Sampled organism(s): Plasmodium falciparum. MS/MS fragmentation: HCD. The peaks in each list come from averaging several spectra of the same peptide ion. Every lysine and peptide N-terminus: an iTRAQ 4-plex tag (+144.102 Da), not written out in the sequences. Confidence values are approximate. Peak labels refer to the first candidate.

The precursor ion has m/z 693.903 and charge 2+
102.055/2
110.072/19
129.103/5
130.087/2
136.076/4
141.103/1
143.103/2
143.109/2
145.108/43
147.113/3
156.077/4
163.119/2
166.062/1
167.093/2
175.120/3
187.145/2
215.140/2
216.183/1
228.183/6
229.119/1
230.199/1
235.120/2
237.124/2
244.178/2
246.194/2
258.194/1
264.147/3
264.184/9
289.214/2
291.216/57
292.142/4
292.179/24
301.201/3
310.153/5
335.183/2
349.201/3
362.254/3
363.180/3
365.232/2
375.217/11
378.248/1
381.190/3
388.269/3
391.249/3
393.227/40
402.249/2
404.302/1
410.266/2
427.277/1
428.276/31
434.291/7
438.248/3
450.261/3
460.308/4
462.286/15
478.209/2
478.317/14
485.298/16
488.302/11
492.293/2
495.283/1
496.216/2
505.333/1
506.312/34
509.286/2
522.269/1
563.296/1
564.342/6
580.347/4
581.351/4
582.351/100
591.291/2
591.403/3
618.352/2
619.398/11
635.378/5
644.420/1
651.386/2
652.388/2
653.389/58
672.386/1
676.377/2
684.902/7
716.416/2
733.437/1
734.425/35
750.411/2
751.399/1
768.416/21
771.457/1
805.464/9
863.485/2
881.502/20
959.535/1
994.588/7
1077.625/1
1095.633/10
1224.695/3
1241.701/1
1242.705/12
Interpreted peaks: 291.216 is y1; 428.276 is y2; 485.298 is y3; 582.351 is y4; 653.389 is y5; 768.416 is y6; 881.502 is y7; 994.588 is y8; 1095.633 is y9; 292.179 is b1; 393.227 is b2; 506.312 is b3; 619.398 is b4; 734.425 is b5; 805.464 is b6; 959.535 is b8; 410.266 is y2-18; 564.342 is y4-18; 750.411 is y6-18; 863.485 is y7-18; 1077.625 is y9-18; 375.217 is b2-18; 488.302 is b3-18; 716.416 is b5-18; 264.184 is a1; 365.232 is a2; 478.317 is a3; 591.403 is a4; 684.902 is parent-18^2+; 187.145 is internal TI-28; 215.140 is internal TI; 229.119 is internal LD; 292.142 is internal PGH; 363.180 is internal APGH; 110.072 is imm(H); 145.108 is cleaved tag
Proposed peptide: FTILDAPGHK (0.99)
PTMs: only the fixed ones; Calculated monoisotopic mass: 1385.7911 Da; Residues the ladder does not order: none